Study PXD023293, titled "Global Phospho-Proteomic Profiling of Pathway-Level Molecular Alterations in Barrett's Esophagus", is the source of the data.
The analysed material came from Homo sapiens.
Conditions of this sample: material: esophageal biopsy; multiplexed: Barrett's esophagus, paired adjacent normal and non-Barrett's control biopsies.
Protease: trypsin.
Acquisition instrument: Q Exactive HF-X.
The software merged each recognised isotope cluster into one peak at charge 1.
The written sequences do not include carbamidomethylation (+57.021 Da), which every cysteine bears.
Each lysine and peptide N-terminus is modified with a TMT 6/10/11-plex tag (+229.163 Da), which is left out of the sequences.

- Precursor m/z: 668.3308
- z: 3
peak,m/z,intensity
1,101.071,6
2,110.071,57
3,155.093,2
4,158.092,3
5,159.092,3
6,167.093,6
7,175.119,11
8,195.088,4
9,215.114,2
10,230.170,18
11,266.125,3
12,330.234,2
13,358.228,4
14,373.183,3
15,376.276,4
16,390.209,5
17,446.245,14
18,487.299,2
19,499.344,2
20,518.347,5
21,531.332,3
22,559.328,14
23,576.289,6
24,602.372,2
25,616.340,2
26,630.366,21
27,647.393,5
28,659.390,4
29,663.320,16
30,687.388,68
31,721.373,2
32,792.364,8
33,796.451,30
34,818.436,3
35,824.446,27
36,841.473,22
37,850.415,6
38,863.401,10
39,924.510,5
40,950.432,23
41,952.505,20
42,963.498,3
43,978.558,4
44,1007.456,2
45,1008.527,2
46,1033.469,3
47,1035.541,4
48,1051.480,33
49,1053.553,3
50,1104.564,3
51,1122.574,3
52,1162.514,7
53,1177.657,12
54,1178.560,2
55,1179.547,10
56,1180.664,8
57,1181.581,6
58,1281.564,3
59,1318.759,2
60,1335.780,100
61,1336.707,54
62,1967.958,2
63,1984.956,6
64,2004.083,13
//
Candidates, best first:
#1 SELAGHQTSAESWGTGR	very strong
Mods: only the fixed ones
Molecular formula: C81[13C]4H132N25[15N]O30
Explained intensity: 61%
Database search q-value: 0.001
Protein match: Large ribosomal subunit protein uL4 (RPL4, P36578)
Protein positions: 55-71
Organism: Homo sapiens
Termini: one end was not made by the enzyme
Order taken from the database: S1-E2, G14-G16
Peak annotations:
175.119 y1
390.209 y4
576.289 y5
663.320 y6
792.364 y7
863.401 y8
950.432 y9
1051.480 y10
1179.547 y11
446.245 b2
559.328 b3
630.366 b4
687.388 b5
824.446 b6
952.505 b7
1053.553 b8
158.092 y1-NH3
215.114 y2-NH3
373.183 y4-NH3
1033.469 y10-H2O
1162.514 y11-NH3
1035.541 b8-H2O
1122.574 b9-H2O
531.332 a3
602.372 a4
659.390 a5
796.451 a6
924.510 a7
167.093 int. GH-CO
195.088 int. GH
266.125 int. HQ
101.071 imm Q
110.071 imm H
159.092 imm W
230.170 tag ion